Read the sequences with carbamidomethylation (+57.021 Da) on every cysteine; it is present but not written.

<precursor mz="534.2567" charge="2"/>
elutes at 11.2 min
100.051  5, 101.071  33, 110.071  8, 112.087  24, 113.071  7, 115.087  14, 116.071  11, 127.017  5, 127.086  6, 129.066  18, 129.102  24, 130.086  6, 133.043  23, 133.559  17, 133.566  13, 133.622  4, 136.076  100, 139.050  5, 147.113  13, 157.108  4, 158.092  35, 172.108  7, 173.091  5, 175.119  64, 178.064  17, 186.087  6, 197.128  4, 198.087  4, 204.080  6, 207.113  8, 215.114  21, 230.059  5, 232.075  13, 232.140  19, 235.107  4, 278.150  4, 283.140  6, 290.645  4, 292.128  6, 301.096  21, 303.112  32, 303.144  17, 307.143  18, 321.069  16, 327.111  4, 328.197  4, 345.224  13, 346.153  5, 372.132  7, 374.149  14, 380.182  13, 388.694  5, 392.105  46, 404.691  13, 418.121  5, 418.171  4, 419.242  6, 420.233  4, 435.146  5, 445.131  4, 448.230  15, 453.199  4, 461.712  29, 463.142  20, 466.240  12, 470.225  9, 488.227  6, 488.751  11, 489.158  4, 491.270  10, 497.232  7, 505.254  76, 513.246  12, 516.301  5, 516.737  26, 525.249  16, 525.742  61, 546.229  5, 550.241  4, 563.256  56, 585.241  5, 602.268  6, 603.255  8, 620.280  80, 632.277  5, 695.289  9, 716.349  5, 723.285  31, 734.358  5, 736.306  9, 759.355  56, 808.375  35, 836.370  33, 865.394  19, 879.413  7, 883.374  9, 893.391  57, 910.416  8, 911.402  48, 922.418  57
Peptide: GAYRDCLGR
Match confidence: secure
Not ruled out: none in contention
PTMs: only the fixed ones
Theoretical neutral mass: 1066.4978 Da
Precursor mass error: +1.0 ppm
Intensity explained: 62%
Bond coverage: 7 of 8
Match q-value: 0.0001
Protein's organism: Homo sapiens
Neutral mass: 1066.499 Da
Peak annotations:
m/z 101.071: a_2
m/z 112.087: imm R-NH3
m/z 129.066: b_2
m/z 133.043: imm C(cam)
m/z 136.076: imm Y
m/z 157.108: y_1-H2O
m/z 158.092: y_1-NH3
m/z 175.119: y_1
m/z 207.113: internal AY-CO
m/z 215.114: y_2-NH3
m/z 232.140: y_2
m/z 235.107: internal AY
m/z 292.128: b_3
m/z 328.197: y_3-NH3
m/z 345.224: y_3
m/z 380.182: y_6-NH3++
m/z 388.694: y_6++
m/z 420.233: a_4
m/z 448.230: b_4
m/z 461.712: y_7-NH3++
m/z 470.225: y_7++
m/z 488.227: y_4-NH3
m/z 497.232: y_8-NH3++
m/z 505.254: y_4
m/z 525.249: p-H2O++
m/z 525.742: p-NH3++
m/z 546.229: b_5-NH3
m/z 563.256: b_5
m/z 602.268: y_5-H2O
m/z 603.255: y_5-NH3
m/z 620.280: y_5
m/z 695.289: a_6
m/z 723.285: b_6
m/z 759.355: y_6-NH3
m/z 808.375: a_7
m/z 836.370: b_7
m/z 865.394: a_8
m/z 893.391: b_8
m/z 922.418: y_7-NH3

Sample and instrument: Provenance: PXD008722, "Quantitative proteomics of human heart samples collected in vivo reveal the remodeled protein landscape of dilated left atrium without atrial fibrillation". In terms of species, the sample is from Homo sapiens. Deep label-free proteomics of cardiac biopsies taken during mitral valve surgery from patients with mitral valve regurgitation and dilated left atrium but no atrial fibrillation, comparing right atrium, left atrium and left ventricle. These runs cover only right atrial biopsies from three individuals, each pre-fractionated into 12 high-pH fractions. Recorded for this sample: material: right atrium biopsy; clinical group: mitral valve regurgitation; fraction: 10. The digestion used trypsin. The mass spectrometer used was Q Exactive, with HCD as the fragmentation method.